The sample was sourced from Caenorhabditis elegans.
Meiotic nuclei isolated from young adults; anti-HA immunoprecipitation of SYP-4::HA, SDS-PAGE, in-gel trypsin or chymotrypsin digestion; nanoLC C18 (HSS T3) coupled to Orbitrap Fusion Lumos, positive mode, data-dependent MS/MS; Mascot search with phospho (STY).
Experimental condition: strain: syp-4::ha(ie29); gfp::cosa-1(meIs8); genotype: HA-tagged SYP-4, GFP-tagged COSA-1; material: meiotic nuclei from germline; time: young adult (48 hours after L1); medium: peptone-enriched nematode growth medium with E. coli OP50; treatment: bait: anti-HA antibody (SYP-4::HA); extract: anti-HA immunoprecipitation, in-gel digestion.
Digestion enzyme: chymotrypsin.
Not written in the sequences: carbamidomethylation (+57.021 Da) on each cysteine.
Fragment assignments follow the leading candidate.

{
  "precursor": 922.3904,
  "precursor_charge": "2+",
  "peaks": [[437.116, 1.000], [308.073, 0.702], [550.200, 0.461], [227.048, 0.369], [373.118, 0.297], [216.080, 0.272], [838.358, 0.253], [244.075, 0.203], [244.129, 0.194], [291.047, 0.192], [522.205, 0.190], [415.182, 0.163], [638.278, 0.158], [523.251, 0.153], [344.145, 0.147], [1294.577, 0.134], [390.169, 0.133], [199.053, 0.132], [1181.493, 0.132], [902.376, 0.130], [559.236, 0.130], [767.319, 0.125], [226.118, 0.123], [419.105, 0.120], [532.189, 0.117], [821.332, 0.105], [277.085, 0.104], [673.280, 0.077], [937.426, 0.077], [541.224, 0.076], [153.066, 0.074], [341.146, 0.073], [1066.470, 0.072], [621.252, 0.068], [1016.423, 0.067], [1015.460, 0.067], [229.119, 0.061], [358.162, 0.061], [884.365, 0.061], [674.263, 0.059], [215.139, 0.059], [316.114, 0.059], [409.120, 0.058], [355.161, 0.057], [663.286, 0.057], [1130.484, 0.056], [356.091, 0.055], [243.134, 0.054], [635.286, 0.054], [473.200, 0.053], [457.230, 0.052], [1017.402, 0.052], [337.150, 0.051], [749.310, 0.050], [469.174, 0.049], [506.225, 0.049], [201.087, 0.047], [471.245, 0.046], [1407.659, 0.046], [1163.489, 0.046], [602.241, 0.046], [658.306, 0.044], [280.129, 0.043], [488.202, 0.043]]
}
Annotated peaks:
  280.129 y2+ +NF
  523.251 y4+ +KD
  638.278 y5+ +D
  767.319 y6+ +E
  838.358 y7+ +A
  937.426 y8+ +V
  1066.470 y9+ +E
  1181.493 y10+ +D
  1294.577 y11+ +I
  1407.659 y12+ +L
  308.073 b2+ +CM[+15.9949]
  437.116 b3+ +E
  550.200 b4+ +L
  663.286 b5+ +I
  506.225 y4-NH3+
  621.252 y5-NH3+
  749.310 y6-H2O+
  821.332 y7-NH3+
  1163.489 y10-H2O+
  244.075 b2-CH4SO+
  373.118 b3-CH4SO+
  419.105 b3-H2O+
  532.189 b4-H2O+
  409.120 a3+
  522.205 a4+
  635.286 a5+
  201.087 int AE
  215.139 int EL-CO
  229.119 int ID
  243.134 int EL
  244.129 int DK
  277.085 int M[+15.9949]E
  316.114 int AED
  344.145 int DEV
  358.162 int IDE
  390.169 int M[+15.9949]EL
  415.182 int DEVA
  457.230 int IDEV
  471.245 int ELID
  473.200 int DKDN
  488.202 int EDKD
Putative peptide: CM[+15.9949]ELIDEVAEDKDNF
Reliability: high, 99%
Alternative assignments: nothing close
Mods: oxidation on M2
Molecular formula: C76H118N18O31S2
Monoisotopic mass: 1842.7652 Da
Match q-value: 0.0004
Organism: Caenorhabditis elegans
Neutral mass: 1842.766 Da
Residues the ladder does not order: C1-M2, K12-D13, N14-F15